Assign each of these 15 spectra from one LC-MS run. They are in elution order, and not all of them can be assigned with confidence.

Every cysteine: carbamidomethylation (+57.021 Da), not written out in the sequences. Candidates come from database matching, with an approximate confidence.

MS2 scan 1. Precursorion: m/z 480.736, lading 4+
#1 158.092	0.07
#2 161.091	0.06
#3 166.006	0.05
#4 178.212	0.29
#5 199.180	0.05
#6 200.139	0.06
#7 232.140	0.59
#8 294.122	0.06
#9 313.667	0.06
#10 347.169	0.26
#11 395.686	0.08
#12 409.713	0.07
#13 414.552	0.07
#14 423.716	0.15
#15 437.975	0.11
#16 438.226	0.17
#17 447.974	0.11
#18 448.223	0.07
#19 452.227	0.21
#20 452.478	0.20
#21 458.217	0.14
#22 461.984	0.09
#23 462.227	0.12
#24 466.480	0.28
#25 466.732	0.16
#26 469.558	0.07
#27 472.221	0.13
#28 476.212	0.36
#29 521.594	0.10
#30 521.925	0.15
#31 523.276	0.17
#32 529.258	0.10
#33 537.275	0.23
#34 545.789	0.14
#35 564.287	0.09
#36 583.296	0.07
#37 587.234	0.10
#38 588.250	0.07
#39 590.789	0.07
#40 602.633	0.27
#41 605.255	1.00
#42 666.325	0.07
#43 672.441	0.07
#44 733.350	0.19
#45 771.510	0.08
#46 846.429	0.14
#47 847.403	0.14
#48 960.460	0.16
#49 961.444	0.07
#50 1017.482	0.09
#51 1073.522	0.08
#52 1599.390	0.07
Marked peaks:
232.140,y2
347.169,y3
476.212,y4
605.255,y5
847.403,y6
313.667,b5 2+
423.716,b7 2+
960.460,b8
537.275,b9 2+
158.092,y1-NH3
294.122,y5-H2O 2+
529.258,y8-NH3 2+
666.325,b6-NH3
472.221,b8-NH3 2+
448.223,internal GYNL
Putative peptide: DKRPEGYNLK(gg)EEDGR
Certainty: 0.90
Runners-up: DK(gg)RPEGYNLKEEDGR (0.10)
Chemical formula: C79H126N26O30
Monoisotopic mass: 1918.9133 Da

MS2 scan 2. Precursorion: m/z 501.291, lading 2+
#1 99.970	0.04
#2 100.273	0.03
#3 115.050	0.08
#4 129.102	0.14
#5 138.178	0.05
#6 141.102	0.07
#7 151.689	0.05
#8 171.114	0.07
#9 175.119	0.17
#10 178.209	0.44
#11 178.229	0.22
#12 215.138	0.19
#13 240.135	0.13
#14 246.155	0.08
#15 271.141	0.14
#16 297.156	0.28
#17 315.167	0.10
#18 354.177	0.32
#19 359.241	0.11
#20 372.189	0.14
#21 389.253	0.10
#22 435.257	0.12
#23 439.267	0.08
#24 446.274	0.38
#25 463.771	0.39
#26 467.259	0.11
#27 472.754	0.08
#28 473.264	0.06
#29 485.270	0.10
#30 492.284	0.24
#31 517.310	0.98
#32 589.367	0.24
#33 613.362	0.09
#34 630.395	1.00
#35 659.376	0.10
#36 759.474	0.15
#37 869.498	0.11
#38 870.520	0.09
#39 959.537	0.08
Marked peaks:
175.119,y1
246.155,y2
359.241,y3
446.274,y4
517.310,y5
630.395,y6
372.189,b2
485.270,b3
613.362,y6-NH3
354.177,b2-H2O
467.259,b3-H2O
492.284,precursor-H2O 2+
Putative peptide: EK(gg)IASLAR
Certainty: 0.99
Chemical formula: C42H76N14O14
Monoisotopic mass: 1000.5665 Da
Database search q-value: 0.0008

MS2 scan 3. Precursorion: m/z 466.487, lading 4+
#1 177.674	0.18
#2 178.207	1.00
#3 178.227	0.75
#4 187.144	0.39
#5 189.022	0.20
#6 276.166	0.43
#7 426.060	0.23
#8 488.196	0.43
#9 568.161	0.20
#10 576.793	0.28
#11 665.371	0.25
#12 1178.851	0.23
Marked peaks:
276.166,y2
665.371,y4
488.196,b4
Putative peptide: KDEDPENKIEFK(gg)TR
Certainty: 0.55

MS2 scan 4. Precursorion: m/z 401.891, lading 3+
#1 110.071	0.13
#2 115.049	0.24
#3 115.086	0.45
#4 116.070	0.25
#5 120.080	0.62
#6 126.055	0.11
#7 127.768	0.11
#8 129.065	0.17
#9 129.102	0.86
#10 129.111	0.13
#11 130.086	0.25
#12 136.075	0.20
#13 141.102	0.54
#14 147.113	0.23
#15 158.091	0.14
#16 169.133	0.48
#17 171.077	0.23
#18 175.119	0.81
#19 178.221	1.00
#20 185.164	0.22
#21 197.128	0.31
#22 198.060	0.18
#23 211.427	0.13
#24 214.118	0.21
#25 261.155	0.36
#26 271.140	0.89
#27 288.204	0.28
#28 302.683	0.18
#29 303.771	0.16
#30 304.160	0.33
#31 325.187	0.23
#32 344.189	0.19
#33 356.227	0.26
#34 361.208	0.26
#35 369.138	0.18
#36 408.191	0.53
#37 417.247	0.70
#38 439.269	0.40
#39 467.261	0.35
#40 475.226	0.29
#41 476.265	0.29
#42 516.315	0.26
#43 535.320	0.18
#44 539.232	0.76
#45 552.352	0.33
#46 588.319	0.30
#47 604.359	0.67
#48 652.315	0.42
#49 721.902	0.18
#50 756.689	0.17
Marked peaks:
147.113,y1
261.155,y2
408.191,y3
539.232,y4
652.315,y5
356.227,b2
552.352,b4
129.102,y1-H2O
130.086,y1-NH3
588.319,y5-CH4SO
535.320,b4-NH3
Putative peptide: IK(gg)PVLMM(ox)NK
Certainty: 0.95
Chemical formula: C52H94N14O14S2
Monoisotopic mass: 1202.6515 Da
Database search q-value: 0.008

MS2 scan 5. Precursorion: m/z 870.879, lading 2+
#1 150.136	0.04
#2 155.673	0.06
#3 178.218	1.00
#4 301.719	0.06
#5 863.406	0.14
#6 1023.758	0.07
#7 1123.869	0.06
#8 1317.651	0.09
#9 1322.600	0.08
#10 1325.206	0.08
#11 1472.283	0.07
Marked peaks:
863.406,y7
1322.600,y10
Putative peptide: TMDAGCK(gg)PYMAPER
Certainty: 0.60

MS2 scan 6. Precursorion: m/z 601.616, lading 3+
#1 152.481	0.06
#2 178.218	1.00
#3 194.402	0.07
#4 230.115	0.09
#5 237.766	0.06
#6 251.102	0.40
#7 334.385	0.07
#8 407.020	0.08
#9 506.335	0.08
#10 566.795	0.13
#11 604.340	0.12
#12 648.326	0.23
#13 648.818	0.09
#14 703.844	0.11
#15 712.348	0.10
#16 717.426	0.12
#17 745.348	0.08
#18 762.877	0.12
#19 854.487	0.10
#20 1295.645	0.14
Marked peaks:
604.340,y4
717.426,y5
854.487,y6
566.795,y8 2+
1295.645,y9
648.326,y9 2+
712.348,y10 2+
762.877,y11 2+
703.844,y10-NH3 2+
251.102,a2
230.115,internal TQ
Putative peptide: DYTQYYDHISK(gg)QK
Certainty: 0.80
Runners-up: DYTQYYDHISKQK(gg) (0.15)

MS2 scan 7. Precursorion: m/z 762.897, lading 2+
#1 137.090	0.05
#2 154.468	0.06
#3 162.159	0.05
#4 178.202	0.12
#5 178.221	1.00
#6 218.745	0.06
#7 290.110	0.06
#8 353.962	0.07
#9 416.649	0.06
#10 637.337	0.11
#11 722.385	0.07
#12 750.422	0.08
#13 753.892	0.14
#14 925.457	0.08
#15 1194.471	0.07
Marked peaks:
637.337,y5
750.422,y6
753.892,precursor-H2O 2+
Putative peptide: QAFGEK(gg)ITM(ox)TIR
Certainty: 0.60

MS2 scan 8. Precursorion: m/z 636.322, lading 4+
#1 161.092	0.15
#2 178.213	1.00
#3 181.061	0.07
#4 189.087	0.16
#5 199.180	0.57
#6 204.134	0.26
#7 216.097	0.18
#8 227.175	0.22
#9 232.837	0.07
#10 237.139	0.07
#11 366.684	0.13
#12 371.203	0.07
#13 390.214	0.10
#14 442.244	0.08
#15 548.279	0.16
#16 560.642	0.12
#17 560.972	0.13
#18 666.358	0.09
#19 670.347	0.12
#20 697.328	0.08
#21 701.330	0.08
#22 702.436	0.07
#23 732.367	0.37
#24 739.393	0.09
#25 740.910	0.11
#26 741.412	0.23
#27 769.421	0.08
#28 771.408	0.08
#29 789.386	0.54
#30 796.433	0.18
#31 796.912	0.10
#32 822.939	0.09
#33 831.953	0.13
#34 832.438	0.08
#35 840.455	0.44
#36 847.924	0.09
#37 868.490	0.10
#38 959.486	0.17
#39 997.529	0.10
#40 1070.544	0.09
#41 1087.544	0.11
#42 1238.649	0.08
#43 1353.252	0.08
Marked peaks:
390.214,y4
548.279,y6
732.367,y8
366.684,y8 2+
789.386,y9
959.486,y11
1087.544,y12
847.924,y16 2+
189.087,b2
161.092,a2
216.097,internal SGA
Putative peptide: TSSQLVTMHDLK(gg)QGLGPSGTSGAR
Certainty: 0.90
Chemical formula: C104H176N34O38S
Monoisotopic mass: 2541.2605 Da
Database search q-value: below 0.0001

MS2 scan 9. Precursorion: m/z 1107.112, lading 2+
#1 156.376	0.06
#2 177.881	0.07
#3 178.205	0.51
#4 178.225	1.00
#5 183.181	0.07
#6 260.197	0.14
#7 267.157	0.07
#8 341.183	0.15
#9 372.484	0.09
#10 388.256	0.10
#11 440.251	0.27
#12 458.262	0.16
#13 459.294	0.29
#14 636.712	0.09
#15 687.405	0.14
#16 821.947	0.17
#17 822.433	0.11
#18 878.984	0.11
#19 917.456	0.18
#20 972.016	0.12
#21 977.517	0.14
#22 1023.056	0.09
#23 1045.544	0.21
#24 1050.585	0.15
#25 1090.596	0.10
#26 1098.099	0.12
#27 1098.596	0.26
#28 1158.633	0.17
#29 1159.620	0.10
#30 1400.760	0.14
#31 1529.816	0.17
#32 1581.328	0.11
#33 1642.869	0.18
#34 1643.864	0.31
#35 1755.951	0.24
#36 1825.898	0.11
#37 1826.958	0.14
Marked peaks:
260.197,y2
388.256,y3
459.294,y4
687.405,y6
917.456,y8
1045.544,y9
1158.633,y10
1400.760,y11
1642.869,y13
821.947,y13 2+
1755.951,y14
458.262,b5
977.517,b17 2+
341.183,b4-H2O
440.251,b5-H2O
1098.099,precursor-H2O 2+
1098.596,precursor-NH3 2+
1643.864,y13 iso1
Putative peptide: GLTSVINQK(gg)LKDDEVAQLK
Certainty: 0.99
Chemical formula: C95H165N27O33
Monoisotopic mass: 2212.2063 Da
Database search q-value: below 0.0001

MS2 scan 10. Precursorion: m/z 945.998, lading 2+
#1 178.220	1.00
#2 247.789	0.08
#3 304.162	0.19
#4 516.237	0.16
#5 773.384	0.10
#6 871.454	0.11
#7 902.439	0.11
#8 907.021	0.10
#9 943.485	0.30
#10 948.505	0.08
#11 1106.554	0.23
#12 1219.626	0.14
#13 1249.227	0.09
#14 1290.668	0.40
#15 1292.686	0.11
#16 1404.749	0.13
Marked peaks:
304.162,y2
516.237,y4
773.384,y7
943.485,y9
1106.554,y10
1219.626,y11
1290.668,y12
948.505,b8
Putative peptide: GSTK(gg)IALYGLGSIPDER
Certainty: 0.90
Chemical formula: C82H135N23O28
Monoisotopic mass: 1889.9847 Da
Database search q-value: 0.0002

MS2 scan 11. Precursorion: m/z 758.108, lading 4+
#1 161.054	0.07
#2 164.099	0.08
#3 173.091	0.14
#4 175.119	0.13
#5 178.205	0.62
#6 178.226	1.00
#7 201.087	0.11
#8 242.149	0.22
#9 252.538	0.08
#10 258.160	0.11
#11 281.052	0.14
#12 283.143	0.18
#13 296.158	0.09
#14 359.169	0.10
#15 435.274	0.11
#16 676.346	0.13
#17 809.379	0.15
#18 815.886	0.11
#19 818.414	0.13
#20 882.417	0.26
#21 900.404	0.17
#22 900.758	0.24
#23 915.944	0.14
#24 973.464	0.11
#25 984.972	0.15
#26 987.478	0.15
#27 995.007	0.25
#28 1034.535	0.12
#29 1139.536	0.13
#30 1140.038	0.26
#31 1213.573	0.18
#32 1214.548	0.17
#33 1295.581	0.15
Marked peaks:
175.119,y1
435.274,y3
882.417,y7
1139.536,y17 2+
201.087,b2
283.143,y4-NH3 2+
818.414,y7-CH4SO
296.158,b3-H2O
173.091,a2
1140.038,y17 2+ iso1
Putative peptide: EALQYFYFLRDEK(gg)DSQGENM(ox)FLR
Certainty: 0.60

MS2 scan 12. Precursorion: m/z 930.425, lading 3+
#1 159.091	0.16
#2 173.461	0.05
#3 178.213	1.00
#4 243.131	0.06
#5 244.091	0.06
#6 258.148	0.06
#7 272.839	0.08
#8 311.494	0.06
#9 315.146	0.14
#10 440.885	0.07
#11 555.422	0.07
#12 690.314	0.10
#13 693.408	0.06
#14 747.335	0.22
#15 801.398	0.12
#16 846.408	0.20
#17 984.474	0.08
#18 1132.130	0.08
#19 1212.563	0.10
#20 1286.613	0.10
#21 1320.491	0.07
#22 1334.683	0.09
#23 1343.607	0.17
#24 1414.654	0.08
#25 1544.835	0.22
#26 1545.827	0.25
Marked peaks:
690.314,y6
747.335,y7
846.408,y8
1286.613,y12
1343.607,y13
1414.654,y14
1212.563,b8
258.148,y2-H2O
159.091,Imm-W
Putative peptide: K(gg)CLAWFYEYAGPDEVVGPEGMEK
Certainty: 0.90
Chemical formula: C126H181N29O39S2
Monoisotopic mass: 2788.2513 Da
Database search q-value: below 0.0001

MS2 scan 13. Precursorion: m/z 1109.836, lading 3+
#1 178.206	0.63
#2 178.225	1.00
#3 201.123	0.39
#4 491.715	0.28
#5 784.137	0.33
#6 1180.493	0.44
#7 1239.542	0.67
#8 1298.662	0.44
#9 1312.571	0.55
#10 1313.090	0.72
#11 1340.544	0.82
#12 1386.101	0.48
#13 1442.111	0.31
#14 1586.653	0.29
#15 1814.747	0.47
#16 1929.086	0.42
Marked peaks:
1340.544,y11
1814.747,y14
1312.571,y21 2+
1386.101,y22 2+
201.123,b2
Putative peptide: SLIDQFFGVEFETTMK(gg)CTESEEEEVTK
Certainty: 0.40
Runners-up: SLIDQFFGVEFETTMKCTESEEEEVTK(gg) (0.20)

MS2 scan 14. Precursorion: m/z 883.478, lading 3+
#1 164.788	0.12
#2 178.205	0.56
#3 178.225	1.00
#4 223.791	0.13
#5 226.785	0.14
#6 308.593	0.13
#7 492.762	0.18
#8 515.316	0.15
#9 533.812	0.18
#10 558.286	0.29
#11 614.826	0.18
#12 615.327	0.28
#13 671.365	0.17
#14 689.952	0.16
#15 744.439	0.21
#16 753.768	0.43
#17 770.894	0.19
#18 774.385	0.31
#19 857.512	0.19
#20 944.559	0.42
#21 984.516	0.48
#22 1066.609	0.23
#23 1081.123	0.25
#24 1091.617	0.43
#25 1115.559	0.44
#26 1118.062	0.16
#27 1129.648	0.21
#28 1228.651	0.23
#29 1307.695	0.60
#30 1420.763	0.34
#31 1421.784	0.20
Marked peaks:
744.439,y5
857.512,y6
944.559,y7
1091.617,y8
1307.695,y10
1420.763,y11
774.385,b6
984.516,b8
492.762,b8 2+
1115.559,b9
558.286,b9 2+
1228.651,b10
614.826,b10 2+
671.365,b11 2+
770.894,b13-NH3 2+
Putative peptide: RVM(ox)EELPLMLLSEFSLVDK(gg)LR
Certainty: 0.90
Chemical formula: C117H198N30O35S2
Monoisotopic mass: 2647.4077 Da
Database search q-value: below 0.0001

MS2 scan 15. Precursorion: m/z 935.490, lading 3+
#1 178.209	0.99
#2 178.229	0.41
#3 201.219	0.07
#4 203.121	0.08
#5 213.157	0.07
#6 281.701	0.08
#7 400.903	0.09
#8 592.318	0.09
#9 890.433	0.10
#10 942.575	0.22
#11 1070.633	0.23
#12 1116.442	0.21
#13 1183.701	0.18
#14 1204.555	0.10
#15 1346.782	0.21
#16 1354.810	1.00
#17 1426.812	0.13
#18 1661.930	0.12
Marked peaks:
942.575,y8
1070.633,y9
1183.701,y10
1346.782,y11
203.121,a2
Putative peptide: VMNNLGTWIDWQYLQNAAK(gg)LLAK
Certainty: 0.55
Runners-up: VMNNLGTWIDWQYLQNAAKLLAK(gg) (0.05)

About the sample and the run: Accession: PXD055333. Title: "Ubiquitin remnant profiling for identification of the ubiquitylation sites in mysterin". Source organism: Homo sapiens. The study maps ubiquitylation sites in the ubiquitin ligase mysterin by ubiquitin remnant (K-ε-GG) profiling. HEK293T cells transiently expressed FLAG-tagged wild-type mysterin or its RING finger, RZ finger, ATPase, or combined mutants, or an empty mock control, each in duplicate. Protease for the digest: trypsin. Fragmentation by HCD; spectra measured on Orbitrap Fusion Lumos.